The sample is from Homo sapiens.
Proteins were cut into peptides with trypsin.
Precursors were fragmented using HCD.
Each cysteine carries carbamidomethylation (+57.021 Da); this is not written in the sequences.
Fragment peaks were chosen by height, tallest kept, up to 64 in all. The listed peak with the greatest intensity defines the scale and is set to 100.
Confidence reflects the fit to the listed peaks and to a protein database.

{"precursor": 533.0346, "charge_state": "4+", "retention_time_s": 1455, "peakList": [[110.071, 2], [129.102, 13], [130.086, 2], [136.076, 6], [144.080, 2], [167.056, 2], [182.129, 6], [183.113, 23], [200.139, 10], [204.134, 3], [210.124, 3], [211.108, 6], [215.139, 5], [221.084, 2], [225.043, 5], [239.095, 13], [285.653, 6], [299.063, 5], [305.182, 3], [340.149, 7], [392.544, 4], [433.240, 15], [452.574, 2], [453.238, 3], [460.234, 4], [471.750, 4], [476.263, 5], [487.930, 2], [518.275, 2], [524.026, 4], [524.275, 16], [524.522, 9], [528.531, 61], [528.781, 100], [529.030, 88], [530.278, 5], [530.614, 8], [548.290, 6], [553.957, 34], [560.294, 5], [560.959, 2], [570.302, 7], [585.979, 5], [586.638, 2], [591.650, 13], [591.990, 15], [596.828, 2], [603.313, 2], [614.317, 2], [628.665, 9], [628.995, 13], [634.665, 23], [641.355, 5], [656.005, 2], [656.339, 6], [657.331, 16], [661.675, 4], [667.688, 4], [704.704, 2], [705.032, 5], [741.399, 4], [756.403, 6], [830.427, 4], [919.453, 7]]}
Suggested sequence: QVEIAQREGAKYVSHGATGK, almost certain, 99%
Modifications: none
Formula: C91H149N29O30
Error: +3.2 ppm
Backbone bonds with an ion: 14 of 19
Taxon: Homo sapiens
Assignments: 110.071 immonium H | 129.102 y1-H2O | 130.086 y1-NH3 | 136.076 immonium Y | 200.139 a2 | 204.134 y2 | 210.124 b2-H2O | 211.108 b2-NH3 | 285.653 y6^2 | 305.182 y3 | 340.149 b3-NH3 | 392.544 y12^3 | 433.240 y5 | 453.238 b4-NH3 | 460.234 y9^2 | 528.531 prec-H2O^4 | 528.781 prec-NH3^4 | 529.030 prec-NH3^4 iso1 | 530.278 y15^3 | 530.614 y15^3 iso1 | 553.957 y16^3 | 570.302 y6 | 591.650 y17^3 | 591.990 y17^3 iso1 | 596.828 b11-H2O^2 | 634.665 y18^3 | 657.331 y7 | 661.675 b19^3 | 667.688 y19^3 | 756.403 y8 | 830.427 y16^2